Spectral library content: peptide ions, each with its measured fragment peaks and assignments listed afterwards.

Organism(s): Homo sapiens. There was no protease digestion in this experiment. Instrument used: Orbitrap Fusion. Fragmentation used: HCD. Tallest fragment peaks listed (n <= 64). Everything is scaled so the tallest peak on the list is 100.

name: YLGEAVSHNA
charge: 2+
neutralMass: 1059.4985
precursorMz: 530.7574
peaks:
  84.045: 21  # imm E-H2O
  84.081: 13
  86.097: 69  # imm L/I
  101.071: 14
  102.055: 7  # imm E
  110.072: 26  # imm H
  118.087: 4
  120.081: 11
  129.066: 7
  129.103: 11
  136.070: 4
  136.076: 100  # imm Y
  143.118: 6
  157.134: 8
  173.129: 9
  173.484: 22
  181.062: 5
  185.166: 6
  187.072: 7  # y2-NH3+
  187.145: 19
  199.108: 4
  200.141: 9
  201.087: 6  # int(EA)
  201.125: 5
  215.140: 9
  216.099: 6
  225.100: 10  # int(SH)
  228.136: 9
  229.156: 11
  240.135: 4
  249.162: 64  # a2+
  252.111: 7  # int(HN)
  258.110: 8  # int(GEA)
  277.157: 23  # b2+
  341.159: 11  # y3+
  379.712: 4
  416.208: 6
  416.711: 13
  428.192: 16  # y4+
  449.220: 4
  480.700: 17
  485.710: 6
  522.249: 17  # prec-NH3++
  527.263: 11  # y5+
  563.259: 5
  565.107: 5
  581.273: 5  # y6-NH3+
  598.301: 10  # y6+
  683.322: 5
  695.314: 4
  734.371: 5
  767.341: 4  # y8-NH3+
  784.365: 70  # y8+
  802.462: 5
  831.419: 8
  832.416: 19
  845.420: 7
  847.458: 12
  849.378: 10
  876.414: 9
  894.411: 5
  895.402: 5
  897.448: 8  # y9+
  1022.522: 5
Confidence in the match: 0.99